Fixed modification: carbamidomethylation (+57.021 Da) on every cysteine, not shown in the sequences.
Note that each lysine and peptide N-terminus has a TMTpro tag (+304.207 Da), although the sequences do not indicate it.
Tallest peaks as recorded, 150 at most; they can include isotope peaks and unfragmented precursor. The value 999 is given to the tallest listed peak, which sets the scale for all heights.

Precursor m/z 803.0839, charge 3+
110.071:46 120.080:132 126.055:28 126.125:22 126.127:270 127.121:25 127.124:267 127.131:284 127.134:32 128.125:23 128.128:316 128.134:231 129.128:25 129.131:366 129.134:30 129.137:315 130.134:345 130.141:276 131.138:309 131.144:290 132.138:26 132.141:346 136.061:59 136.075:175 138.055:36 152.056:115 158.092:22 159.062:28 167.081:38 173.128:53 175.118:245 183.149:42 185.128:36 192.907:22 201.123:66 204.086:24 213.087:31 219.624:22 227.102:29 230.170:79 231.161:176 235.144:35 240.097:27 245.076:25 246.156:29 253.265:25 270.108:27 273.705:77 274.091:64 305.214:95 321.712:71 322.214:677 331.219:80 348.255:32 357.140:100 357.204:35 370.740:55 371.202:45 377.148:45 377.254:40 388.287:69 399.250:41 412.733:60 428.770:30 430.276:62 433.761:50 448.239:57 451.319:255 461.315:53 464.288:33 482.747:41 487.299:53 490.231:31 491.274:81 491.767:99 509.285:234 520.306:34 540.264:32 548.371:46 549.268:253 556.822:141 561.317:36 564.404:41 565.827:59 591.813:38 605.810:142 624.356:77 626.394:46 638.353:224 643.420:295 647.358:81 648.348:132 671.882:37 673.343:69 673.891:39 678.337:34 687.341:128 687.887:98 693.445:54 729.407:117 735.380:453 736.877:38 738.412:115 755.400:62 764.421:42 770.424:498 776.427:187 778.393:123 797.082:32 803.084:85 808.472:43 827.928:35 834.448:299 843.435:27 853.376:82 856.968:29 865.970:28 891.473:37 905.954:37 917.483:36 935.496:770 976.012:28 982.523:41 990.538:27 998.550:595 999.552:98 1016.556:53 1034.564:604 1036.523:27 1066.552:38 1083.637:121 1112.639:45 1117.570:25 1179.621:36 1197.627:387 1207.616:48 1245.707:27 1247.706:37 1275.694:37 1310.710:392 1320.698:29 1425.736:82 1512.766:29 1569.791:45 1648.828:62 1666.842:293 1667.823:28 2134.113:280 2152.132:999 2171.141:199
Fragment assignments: 175.12 y1, 246.16 y2, 430.28 y4, 561.32 y5, 648.35 y6, 735.38 y7, 834.45 y8, 935.50 y9, 1034.56 y10, 1197.63 y11, 1310.71 y12, 1425.74 y13, 1512.77 y14, 1569.79 y15, 1666.84 y16, 461.32 b1, 231.16 b1++, 371.20 b3++, 448.24 b5++, 549.27 b7++, 605.81 b8++, 687.34 b9++, 736.88 b10++, 158.09 y1-NH3, 917.48 y9-H2O, 1016.56 y10-H2O, 1179.62 y11-H2O, 1648.83 y16-H2O, 643.42 b3-H3PO4, 322.21 b3-H3PO4++, 370.74 b4-H3PO4++, 399.25 b5-H3PO4++, 482.75 b6-H2O++, 540.26 b7-H2O++, 1112.64 b8-H3PO4, 556.82 b8-H3PO4++, 1275.69 b9-H3PO4, 638.35 b9-H3PO4++, 678.34 b9-H2O++, 687.89 b10-H3PO4++, 738.41 b11-H3PO4++, 778.39 b11-H2O++, 827.93 b12-H2O++, 976.01 b16-H3PO4++, 770.42 precursor-H3PO4+++, 797.08 precursor-H2O+++, 803.08 precursor+++, 173.13 VT-CO internal, 185.13 AL internal, 201.12 VT internal, 357.14 PGSD internal, 377.15 SSMA internal, 136.08 Imm-Y, 305.21 tag ion, 126.13 reporter, 126.13 reporter, 127.12 reporter, 127.12 reporter, 127.13 reporter, 127.13 reporter, 128.13 reporter, 128.13 reporter, 128.13 reporter, 129.13 reporter, 129.13 reporter, 129.13 reporter, 129.14 reporter, 130.13 reporter, 130.14 reporter, 131.14 reporter, 131.14 reporter, 132.14 reporter, 132.14 reporter
Proposed sequence: RLS[+79.9663]PGSDIYVTVSSMALAR
Confidence: 0.99
Formula: C95[13C]7H173N26[15N]2O34PS | Bond coverage: 16 of 18 | Protein match: Signal-induced proliferation-associated 1-like protein 1 (Sipa1l1, Q8C0T5) | Protein positions: 1125-1143 | Taxon: Mus musculus | Measured neutral mass: 2406.230 Da | Order taken from the database: L2-S3, A16-L17

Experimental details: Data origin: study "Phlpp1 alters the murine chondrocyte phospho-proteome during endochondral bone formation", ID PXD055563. Organism(s): Mus musculus. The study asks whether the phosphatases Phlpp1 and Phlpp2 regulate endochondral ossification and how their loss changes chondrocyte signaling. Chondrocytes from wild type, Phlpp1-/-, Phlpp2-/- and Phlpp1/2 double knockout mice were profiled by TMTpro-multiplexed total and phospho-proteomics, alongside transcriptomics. The sample: material: chondrocytes; extract: phosphopeptide enriched (Fe-NTA); fraction: 08. Digest: trypsin. Data acquired on Orbitrap Fusion Lumos.